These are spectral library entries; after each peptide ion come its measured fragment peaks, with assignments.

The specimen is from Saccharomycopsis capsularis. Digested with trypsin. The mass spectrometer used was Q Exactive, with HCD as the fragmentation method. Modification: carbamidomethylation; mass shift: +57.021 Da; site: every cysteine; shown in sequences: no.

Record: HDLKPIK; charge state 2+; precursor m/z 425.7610
110.071  1.00 = imm H | 112.087  0.08 | 120.081  0.24
129.102  0.72 = y1-H2O | 130.086  0.31 = y1-NH3 | 133.076  0.14
136.076  0.17 | 143.117  0.12 | 147.112  0.45 = y1
156.077  0.10 | 158.091  0.17 | 169.133  0.20
171.076  0.09 | 175.118  0.27 | 183.149  0.19
195.088  0.07 | 197.128  0.08 | 211.143  0.09
215.138  0.08 | 221.128  0.09 | 223.068  0.15
249.052  0.08 | 251.065  0.08 | 253.092  0.32 = b2
262.147  0.24 | 296.165  0.12 = b5++ | 310.178  0.07
310.673  0.16 | 312.180  0.09 | 334.683  0.08
335.682  0.09 | 338.709  0.18 | 339.206  0.07
348.166  0.13 = b3-H2O | 357.249  0.15 = y3 | 366.176  0.11 = b3
369.204  0.18 | 541.284  0.24 | 640.351  0.15
737.405  0.08
Est. probability: 98%

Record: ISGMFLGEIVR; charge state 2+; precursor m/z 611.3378
104.053  0.22 = imm M | 120.080  0.50 = imm F | 129.102  0.13
130.086  0.08 | 136.075  0.13 | 147.076  0.10
147.113  0.11 | 159.091  0.09 | 173.128  0.54 = a2
175.118  0.38 = y1 | 183.148  0.12 | 201.123  0.33 = b2
211.143  0.26 | 233.164  0.12 | 240.133  0.67 = b3-H2O
250.118  0.12 | 257.159  0.09 = y2-NH3 | 258.144  0.51 = b3
260.197  0.18 | 276.101  0.26 = int. SGM | 289.115  0.09
300.156  0.16 = int. LGE | 313.187  0.28 | 324.228  0.12
336.137  0.11 = int. GMF | 344.164  0.08 | 355.068  0.16
387.270  0.23 = y3 | 423.167  0.19 = int. SGMF | 470.331  0.49
516.311  0.09 = y4 | 573.334  1.00 = y5 | 583.414  0.13
686.417  0.64 = y6 | 769.490  0.09 | 770.497  0.09
833.485  0.88 = y7 | 964.523  0.09 = y8 | 1021.546  0.64 = y9
1108.579  0.66 = y10
Est. probability: 99%

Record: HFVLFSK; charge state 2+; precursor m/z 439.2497
100.076  0.07 | 110.071  1.00 = imm H | 120.081  0.89 = imm F
129.102  0.37 = y1-H2O | 130.086  0.21 = y1-NH3 | 136.076  0.06
143.117  0.08 | 145.097  0.08 | 147.112  0.23 = y1
173.092  0.06 | 173.128  0.26 | 175.119  0.15
186.123  0.13 | 187.107  0.07 | 201.122  0.07
212.117  0.06 | 213.160  0.06 = int. VL | 214.118  0.05
216.134  0.10 = y2-H2O | 219.148  0.15 = int. FV-CO | 233.165  0.05
234.144  0.27 = y2 | 247.143  0.16 = int. FV | 257.139  0.25 = a2
285.134  0.35 = b2 | 360.227  0.06 = int. FVL | 366.190  0.36 = b6++
381.211  0.08 = y3 | 384.202  0.20 = b3 | 414.234  0.11
431.232  0.07 | 460.285  0.30 | 494.299  0.05 = y4
497.288  0.14 = b4 | 559.352  0.17 | 593.359  0.07 = y5
618.321  0.05 | 706.424  0.17 | 731.366  0.08
740.426  0.07 = y6
Est. probability: 99%

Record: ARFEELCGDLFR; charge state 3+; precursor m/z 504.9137
102.055  0.11 = imm E | 116.016  0.10 | 120.081  0.29 = imm F
127.050  0.05 | 130.050  0.05 | 131.118  0.04
133.043  0.61 = imm C(cam) | 136.075  0.04 | 158.092  0.09 = y1-NH3
175.118  0.37 = y1 | 190.097  0.07 | 201.123  0.04
211.118  0.16 = b2-NH3 | 218.058  0.03 = int. CG | 228.145  0.13 = b2
233.164  0.05 | 249.123  0.05 = int. FE-CO | 277.117  0.06 = int. FE
286.139  0.06 = int. GDL | 305.160  0.13 = y2-NH3 | 322.187  0.19 = y2
333.085  0.12 = int. CGD | 341.686  0.04 | 350.693  0.07
359.697  0.07 | 375.170  0.04 = y6-H2O++ | 375.667  0.03 = y6-NH3++
384.178  0.09 = y6++ | 435.270  0.51 = y3 | 476.262  0.11
550.298  0.17 = y4 | 605.302  0.27 = a5 | 607.317  0.76 = y5
615.281  0.03 = b5-H2O | 633.297  1.00 = b5 | 700.372  0.05
718.382  0.15 = a6 | 746.379  0.27 = b6 | 750.315  0.05 = y6-NH3
767.348  0.43 = y6
Est. probability: 99%

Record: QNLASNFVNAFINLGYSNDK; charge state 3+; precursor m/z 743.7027
120.081  1.00 = imm F | 129.102  0.08 = y1-H2O | 130.086  0.05 = y1-NH3
136.075  0.15 = imm Y | 147.113  0.08 = y1 | 158.092  0.09 = int. NA-CO
186.087  0.10 = int. NA | 200.139  0.05 = int. NL-CO | 214.119  0.10 = int. VN
225.098  0.08 = b2-H2O | 226.082  0.05 = b2-NH3 | 228.134  0.19 = int. NL
233.164  0.09 | 243.109  0.10 = b2 | 262.140  0.09 = y2
285.158  0.08 | 299.064  0.08 | 300.062  0.05
311.171  0.06 | 333.155  0.06 = int. NAF | 339.165  0.14 = b3-NH3
356.192  0.06 = b3 | 359.156  0.05 = y3-NH3 | 376.181  0.08 = y3
410.204  0.06 = b4-NH3 | 427.230  0.06 = b4 | 437.724  0.05
463.213  0.21 = y4 | 521.256  0.08 | 610.299  0.07 = b6-H2O
626.275  0.11 = y5 | 628.302  0.11 = b6 | 683.297  0.38 = y6
757.357  0.06 = b7-H2O | 758.346  0.17 = b7-NH3 | 775.373  0.13 = b7
796.378  0.12 = y7 | 910.422  0.20 = y8 | 1023.503  0.12 = y9
1042.485  0.06 = b10-NH3
Est. probability: 99%